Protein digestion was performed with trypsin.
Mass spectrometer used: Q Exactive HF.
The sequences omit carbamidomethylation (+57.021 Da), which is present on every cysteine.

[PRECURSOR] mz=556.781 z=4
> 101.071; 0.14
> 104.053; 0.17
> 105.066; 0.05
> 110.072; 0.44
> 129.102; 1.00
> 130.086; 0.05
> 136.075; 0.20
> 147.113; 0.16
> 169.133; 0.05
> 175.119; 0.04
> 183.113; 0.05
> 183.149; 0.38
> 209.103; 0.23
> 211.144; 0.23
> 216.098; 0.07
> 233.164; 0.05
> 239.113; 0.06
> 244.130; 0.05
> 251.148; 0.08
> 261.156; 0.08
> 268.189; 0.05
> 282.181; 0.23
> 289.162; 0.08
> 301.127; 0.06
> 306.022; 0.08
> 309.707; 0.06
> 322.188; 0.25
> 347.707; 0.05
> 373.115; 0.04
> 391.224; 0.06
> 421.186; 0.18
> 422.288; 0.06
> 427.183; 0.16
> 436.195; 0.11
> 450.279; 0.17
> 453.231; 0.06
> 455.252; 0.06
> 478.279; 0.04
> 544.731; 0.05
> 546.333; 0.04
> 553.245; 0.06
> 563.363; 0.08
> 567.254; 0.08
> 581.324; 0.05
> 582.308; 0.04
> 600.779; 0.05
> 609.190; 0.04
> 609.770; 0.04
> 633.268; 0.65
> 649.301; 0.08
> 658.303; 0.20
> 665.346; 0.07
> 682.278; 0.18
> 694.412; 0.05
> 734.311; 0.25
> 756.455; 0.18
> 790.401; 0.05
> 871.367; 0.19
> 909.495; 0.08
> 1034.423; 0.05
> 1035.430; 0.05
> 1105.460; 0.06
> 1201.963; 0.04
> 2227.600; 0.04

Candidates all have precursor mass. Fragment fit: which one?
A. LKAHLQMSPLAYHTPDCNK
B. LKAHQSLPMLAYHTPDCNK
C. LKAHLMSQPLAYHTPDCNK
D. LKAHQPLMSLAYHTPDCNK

Choice C, LKAHLMSQPLAYHTPDCNK.

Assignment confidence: near certain
Fragment assignments: 101.071 imm. Q, 104.053 imm. M, 110.072 imm. H, 129.102 y1-H2O, 130.086 y1-NH3, 136.075 imm. Y, 147.113 y1, 183.149 int. PL-CO, 209.103 int. AH, 211.144 int. PL, 216.098 int. SQ, 239.113 int. HT, 244.130 y2-NH3, 251.148 int. HL, 261.156 y2, 282.181 int. PLA, 301.127 int. YH, 322.188 int. AHL, 347.707 b6^2+, 373.115 int. PDC, 391.224 b7^2+, 421.186 y3, 422.288 a4, 427.183 y7-H2O^2+, 436.195 y7^2+, 450.279 b4, 453.231 int. AHLM, 455.252 b8^2+, 544.731 y9-NH3^2+, 546.333 b5-NH3, 553.245 y9^2+, 563.363 b5, 600.779 y10-H2O^2+, 633.268 y5, 649.301 y11-H2O^2+, 658.303 y11^2+, 694.412 b6, 734.311 y6, 871.367 y7, 909.495 b8, 1034.423 y8, 1035.430 y8 M+1, 1105.460 y9